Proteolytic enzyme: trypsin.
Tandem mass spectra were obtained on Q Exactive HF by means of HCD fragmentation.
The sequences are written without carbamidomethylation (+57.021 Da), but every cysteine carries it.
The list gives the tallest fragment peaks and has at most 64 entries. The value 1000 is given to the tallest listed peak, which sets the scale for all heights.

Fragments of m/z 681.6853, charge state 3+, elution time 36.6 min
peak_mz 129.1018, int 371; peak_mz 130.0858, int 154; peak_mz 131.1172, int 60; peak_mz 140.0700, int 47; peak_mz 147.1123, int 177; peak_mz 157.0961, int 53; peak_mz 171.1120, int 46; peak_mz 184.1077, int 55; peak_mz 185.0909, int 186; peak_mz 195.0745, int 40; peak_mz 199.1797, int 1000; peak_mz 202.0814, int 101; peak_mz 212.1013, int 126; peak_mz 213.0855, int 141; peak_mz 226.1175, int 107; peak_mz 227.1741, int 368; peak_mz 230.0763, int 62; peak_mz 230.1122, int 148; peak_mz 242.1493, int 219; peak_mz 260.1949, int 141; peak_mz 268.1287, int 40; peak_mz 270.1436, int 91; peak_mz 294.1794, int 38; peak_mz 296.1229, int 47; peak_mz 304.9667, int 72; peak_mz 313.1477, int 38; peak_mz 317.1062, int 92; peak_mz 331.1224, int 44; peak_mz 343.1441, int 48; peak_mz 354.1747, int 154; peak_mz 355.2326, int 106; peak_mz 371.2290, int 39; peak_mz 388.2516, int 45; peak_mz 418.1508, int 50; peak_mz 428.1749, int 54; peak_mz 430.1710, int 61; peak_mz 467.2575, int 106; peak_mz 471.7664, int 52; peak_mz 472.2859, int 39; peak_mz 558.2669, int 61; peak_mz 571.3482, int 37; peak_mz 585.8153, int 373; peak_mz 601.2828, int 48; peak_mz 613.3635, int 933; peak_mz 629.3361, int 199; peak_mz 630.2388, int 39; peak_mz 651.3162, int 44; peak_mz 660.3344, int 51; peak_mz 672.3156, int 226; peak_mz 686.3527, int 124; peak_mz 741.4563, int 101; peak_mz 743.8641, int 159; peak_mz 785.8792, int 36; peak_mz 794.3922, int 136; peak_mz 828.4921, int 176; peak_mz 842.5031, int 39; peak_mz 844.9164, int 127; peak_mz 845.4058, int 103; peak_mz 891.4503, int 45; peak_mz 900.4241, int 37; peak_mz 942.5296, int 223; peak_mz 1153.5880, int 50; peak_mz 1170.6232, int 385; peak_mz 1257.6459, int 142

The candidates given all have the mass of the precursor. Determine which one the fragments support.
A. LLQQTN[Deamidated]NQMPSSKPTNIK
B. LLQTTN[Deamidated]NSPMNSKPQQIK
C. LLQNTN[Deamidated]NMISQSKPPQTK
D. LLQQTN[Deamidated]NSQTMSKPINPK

The answer is B.

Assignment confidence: highly likely, 90%
Alternatives: LLQTTNN[Deamidated]SPMNSKPQQIK (less likely, 5%)
Ion assignments for the first candidate: a2 = 199.1797 | y5 = 613.3635 | y10 = 1170.6232 | y10^2+ = 585.8153 | y1-H2O = 129.1018 | b2 = 227.1741 | y8 = 942.5296 | internal LQ = 242.1493 | y11^2+ = 629.3361 | internal SP = 185.0909 | y1 = 147.1123 | y7 = 828.4921 | y13^2+ = 743.8641 | y1-NH3 = 130.0858 | internal PQQ = 354.1747 | internal QT = 230.1122 | y11 = 1257.6459 | y2 = 260.1949 | y14^2+ = 794.3922 | y15^2+ = 844.9164 | internal QT-H2O = 212.1013 | y12^2+ = 686.3527 | internal PQ = 226.1175 | b3 = 355.2326 | internal PQQI = 467.2575 | y6 = 741.4563 | internal NS = 202.0814 | internal N[Deamidated]NS = 317.1062 | internal N[Deamidated]N = 230.0763 | internal NSPM = 430.1710 | internal PMNSK = 558.2669 | internal SP-CO = 157.0961 | y8^2+ = 471.7664 | y10-NH3 = 1153.5880 | internal PMN = 343.1441 | y3 = 388.2516 | internal TN[Deamidated]N = 331.1224 | y6^2+ = 371.2290 | y16-NH3^2+ = 900.4241 | y14-NH3^2+ = 785.8792